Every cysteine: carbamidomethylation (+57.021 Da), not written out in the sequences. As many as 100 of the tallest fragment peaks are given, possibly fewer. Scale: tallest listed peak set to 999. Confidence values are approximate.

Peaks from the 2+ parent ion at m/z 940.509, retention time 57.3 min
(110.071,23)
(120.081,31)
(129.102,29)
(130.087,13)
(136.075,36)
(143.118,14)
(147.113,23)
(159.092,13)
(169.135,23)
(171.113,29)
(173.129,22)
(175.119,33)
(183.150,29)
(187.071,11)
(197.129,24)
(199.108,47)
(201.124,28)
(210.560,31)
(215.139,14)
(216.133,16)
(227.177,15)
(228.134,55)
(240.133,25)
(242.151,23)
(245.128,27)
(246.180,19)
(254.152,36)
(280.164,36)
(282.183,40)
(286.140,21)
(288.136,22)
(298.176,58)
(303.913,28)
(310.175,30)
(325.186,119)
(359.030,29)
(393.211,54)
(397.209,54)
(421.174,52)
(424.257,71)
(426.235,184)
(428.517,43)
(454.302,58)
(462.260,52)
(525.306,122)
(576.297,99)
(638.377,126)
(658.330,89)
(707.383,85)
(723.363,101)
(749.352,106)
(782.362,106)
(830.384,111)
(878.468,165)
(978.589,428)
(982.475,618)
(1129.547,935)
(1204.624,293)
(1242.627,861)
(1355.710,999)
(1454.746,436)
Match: TPVQVLLFSATFNDTVK
Confidence in the match: 99%
Next best: none
Mods: none
Calculated mass: 1879.0091 Da
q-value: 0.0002
Measured neutral mass: 1879.003 Da
Order taken from the database: T1-P2, S9-T11, D14-T15
Assignments: 120.081: imm F; 129.102: y1-H2O; 130.087: y1-NH3; 147.113: y1; 169.135: PV-CO internal; 171.113: a2; 173.129: TV-CO internal; 197.129: PV internal; 199.108: b2; 201.124: TV internal; 227.177: LL internal; 228.134: VQ internal; 246.180: y2; 280.164: b3-H2O; 298.176: b3; 325.186: PVQ internal; 426.235: b4; 454.302: QVLL internal; 462.260: y4; 525.306: b5; 576.297: y5; 638.377: b6; 723.363: y6; 982.475: y9; 1129.547: y10; 1242.627: y11; 1355.710: y12

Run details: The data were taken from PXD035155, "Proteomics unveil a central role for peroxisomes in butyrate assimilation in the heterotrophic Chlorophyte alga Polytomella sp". The material is from Polytomella sp. SAG 198.80. Recorded for this sample: strain: SAG 198.80; material: cells; medium: HBP medium with butyrate (1 gC/L); time: exponential growth phase. The protein sample was treated with trypsin for digestion. MS used: Q Exactive HF.